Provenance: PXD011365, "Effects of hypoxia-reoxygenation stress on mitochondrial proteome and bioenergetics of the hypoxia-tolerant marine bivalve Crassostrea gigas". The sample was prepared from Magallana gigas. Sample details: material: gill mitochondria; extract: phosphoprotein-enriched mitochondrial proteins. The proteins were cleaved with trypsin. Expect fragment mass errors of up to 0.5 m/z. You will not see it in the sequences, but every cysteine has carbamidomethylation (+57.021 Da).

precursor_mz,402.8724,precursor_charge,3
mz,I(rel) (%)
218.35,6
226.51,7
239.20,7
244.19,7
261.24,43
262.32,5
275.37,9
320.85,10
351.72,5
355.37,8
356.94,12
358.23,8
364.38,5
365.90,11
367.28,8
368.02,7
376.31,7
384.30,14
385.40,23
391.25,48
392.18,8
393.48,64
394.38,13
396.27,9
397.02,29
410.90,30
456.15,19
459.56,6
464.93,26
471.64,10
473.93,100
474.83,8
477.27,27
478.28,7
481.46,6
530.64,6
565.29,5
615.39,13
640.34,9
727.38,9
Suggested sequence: KHTLSYTDNK
Confidence: fairly high
Theoretical neutral mass: 1205.6041 Da
Precursor mass error: -7.2 ppm
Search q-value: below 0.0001
Residues whose order the peaks leave open: K1-H2, N9-K10
Marked peaks: b8 2+ = 473.93, y2 = 261.24, precursor-H2O 3+ = 397.02, y4 = 477.27, b8-H2O 2+ = 464.93, b6-H2O 2+ = 356.94, b6 2+ = 365.90, y5 2+ = 320.85, y8 2+ = 471.64, b5-H2O 2+ = 275.37, y6 = 727.38, y5 = 640.34, b3 = 367.28, y3-H2O = 358.23, y3 = 376.31, y4 isotope = 478.28, y4 2+ = 239.20, y6 2+ = 364.38